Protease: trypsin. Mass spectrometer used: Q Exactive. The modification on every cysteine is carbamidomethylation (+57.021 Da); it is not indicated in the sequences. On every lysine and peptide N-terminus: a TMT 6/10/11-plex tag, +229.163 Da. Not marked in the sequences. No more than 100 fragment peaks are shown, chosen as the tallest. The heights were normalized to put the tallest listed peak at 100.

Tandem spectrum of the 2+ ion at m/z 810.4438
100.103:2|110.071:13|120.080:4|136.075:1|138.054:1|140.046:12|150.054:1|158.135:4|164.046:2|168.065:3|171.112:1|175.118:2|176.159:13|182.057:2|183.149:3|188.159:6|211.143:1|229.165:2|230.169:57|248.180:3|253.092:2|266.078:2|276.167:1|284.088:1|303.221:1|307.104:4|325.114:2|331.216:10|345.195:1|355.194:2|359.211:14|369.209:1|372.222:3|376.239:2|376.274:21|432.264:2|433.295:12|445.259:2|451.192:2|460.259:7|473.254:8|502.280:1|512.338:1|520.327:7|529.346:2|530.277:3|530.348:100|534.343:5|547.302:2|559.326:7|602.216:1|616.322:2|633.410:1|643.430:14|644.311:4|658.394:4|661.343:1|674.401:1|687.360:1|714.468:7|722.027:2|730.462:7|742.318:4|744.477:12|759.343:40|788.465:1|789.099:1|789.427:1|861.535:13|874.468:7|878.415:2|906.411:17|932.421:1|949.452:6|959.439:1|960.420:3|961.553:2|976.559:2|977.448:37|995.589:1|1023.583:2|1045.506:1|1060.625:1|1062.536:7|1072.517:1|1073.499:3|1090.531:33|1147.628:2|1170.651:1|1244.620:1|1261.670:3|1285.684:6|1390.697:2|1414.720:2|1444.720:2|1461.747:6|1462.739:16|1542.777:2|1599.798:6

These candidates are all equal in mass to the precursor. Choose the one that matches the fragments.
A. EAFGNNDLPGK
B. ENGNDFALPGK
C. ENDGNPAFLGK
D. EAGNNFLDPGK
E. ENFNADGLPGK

ENGNDFALPGK, candidate B.

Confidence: almost certain, 99%
Fragment annotation:
120.080  imm(F)
183.149  int. LP-CO
211.143  int. LP
230.169  tag ion
331.216  a1
359.211  b1
376.274  y1
433.295  y2
445.259  a2
473.254  b2
502.280  a3
512.338  y3-H2O
530.277  b3
530.348  y3
616.322  a4
643.430  y4
644.311  b4
714.468  y5
742.318  b5-NH3
759.343  b5
861.535  y6
878.415  a6
906.411  b6
949.452  a7
959.439  b7-H2O
960.420  b7-NH3
976.559  y7
977.448  b7
1062.536  a8
1072.517  b8-H2O
1073.499  b8-NH3
1090.531  b8
1147.628  y9
1261.670  y10